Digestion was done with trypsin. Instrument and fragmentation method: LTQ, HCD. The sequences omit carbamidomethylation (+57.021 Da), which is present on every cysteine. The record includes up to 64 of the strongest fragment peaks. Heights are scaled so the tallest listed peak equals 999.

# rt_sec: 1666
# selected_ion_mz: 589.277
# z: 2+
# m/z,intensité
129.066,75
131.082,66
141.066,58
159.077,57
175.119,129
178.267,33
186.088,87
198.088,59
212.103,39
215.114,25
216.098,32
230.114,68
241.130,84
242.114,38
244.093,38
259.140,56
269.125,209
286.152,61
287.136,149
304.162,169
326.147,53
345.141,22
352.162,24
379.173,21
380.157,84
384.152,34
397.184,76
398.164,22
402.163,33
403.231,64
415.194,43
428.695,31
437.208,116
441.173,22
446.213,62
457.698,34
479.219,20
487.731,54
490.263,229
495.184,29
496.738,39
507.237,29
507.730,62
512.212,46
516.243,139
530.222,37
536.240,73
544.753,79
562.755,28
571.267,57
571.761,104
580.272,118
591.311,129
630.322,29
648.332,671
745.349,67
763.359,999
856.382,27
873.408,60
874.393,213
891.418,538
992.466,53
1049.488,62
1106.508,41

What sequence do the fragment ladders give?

The 2+ precursor at m/z 589.277 corresponds to a neutral mass of 1176.539 Da.

We read the y series from the C-terminus, starting from water plus a proton (19.018):
y1 175.119: +156.101 = R
y2 304.162: +129.043 = E
y3 403.231: +99.069 = V
y4 490.263: +87.032 = S
y5 591.311: +101.048 = T
y6 648.332: +57.021 = G
y7 763.359: +115.027 = tentatively D
y8 891.418: +128.059 = Q
y9 992.466: +101.048 = T
y10 1049.488: +57.022 = G
y11 1106.508: +57.020 = G
From the last y ion to the intact peptide (MH+): 71.04 = A

The b-ion series, read from the N-terminus, with a start of 1.007 (one proton):
b? 129.066: +128.059 = possibly Q, or A + G
b? 186.088: +57.022 = G
b? 287.136: +101.048 = T
b? 415.194: +128.058 = Q
b? 530.222: +115.028 = tentatively D
b? 874.393: +344.171 = an unassigned stretch
Subtract the last b ion from the whole peptide (MH+, less water): 285.14 = possibly E + R, or V + W

Reading, N- to C-terminus: AGGTQ(115.028 Da)GTSVER (unresolved stretches are given as masses).

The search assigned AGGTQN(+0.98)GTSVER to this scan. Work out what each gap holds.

The gap of 115.028 is N(+0.98), calculated 115.027.
Total: 1176.537 Da calculated, 1176.539 Da from the precursor.

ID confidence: 0.99
Peak assignments:
129.066: b2
131.082: internal-GT-CO
141.066: internal-GT-H2O
159.077: internal-GT
175.119: y1
186.088: b3
198.088: internal-GGT-H2O
212.103: internal-TQ-H2O
216.098: internal-GGT
230.114: internal-TQ
244.093: internal-QN(+0.98)
259.140: a4
269.125: b4-H2O
286.152: y2-H2O
287.136: b4
304.162: y2
345.141: internal-TQN(+0.98)
397.184: b5-H2O
398.164: b5-NH3
402.163: internal-GTQN(+0.98)
403.231: y3
415.194: b5
437.208: y8-H2O^2
446.213: y8^2
487.731: y9-H2O^2
490.263: y4
496.738: y9^2
512.212: b6-H2O
516.243: y10-H2O^2
530.222: b6
544.753: y11-H2O^2
580.272: p-H2O^2
591.311: y5
630.322: y6-H2O
648.332: y6
745.349: y7-H2O
763.359: y7
856.382: b10-H2O
873.408: y8-H2O
874.393: b10
891.418: y8
992.466: y9
1049.488: y10
1106.508: y11